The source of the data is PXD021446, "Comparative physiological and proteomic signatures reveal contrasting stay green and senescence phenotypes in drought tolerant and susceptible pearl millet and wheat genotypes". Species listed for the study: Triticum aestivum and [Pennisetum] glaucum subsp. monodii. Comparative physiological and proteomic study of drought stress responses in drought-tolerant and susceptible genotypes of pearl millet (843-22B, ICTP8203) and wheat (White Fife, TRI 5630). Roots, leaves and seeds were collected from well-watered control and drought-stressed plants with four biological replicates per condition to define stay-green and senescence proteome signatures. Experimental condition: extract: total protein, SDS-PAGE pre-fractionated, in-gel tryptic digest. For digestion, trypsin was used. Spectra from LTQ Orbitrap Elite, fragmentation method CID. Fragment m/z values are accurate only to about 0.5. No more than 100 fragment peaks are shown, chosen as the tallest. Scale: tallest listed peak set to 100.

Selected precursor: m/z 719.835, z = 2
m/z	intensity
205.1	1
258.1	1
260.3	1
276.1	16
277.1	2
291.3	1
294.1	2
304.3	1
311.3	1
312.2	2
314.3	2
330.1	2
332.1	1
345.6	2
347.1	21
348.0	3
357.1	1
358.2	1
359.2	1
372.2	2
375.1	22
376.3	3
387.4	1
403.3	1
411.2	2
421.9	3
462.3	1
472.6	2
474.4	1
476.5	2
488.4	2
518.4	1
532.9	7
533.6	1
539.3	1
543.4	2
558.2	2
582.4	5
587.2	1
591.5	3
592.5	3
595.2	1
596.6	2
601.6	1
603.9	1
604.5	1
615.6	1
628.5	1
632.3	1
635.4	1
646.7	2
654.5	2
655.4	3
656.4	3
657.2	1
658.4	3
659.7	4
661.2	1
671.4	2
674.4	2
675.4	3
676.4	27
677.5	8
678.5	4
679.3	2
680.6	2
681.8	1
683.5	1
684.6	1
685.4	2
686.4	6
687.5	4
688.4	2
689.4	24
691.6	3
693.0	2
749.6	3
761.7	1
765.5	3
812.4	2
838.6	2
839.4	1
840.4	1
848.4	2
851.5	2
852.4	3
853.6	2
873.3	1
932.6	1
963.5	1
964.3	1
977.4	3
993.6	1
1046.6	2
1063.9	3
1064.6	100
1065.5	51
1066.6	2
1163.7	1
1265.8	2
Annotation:
591.5,y5
765.5,y7
852.4,y8
1064.6,y10
532.9,y10++
582.4,y11++
691.6,y13++
276.1,b3
375.1,b4
656.4,b7-H2O
347.1,a4
376.3,b4 M+1
657.2,b7-H2O M+1
853.6,y8 M+1
1065.5,y10 M+1
Potential peptides:
1. GM[Oxidation]AVPDSSSPYGVR (confidence 99%)
Elemental formula: C60H95N17O22S
Calculated monoisotopic mass: 1437.6558 Da
Intensity explained: 54%
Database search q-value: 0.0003
Stretches of unproven order: M2-A3, P5-D6, P10-R14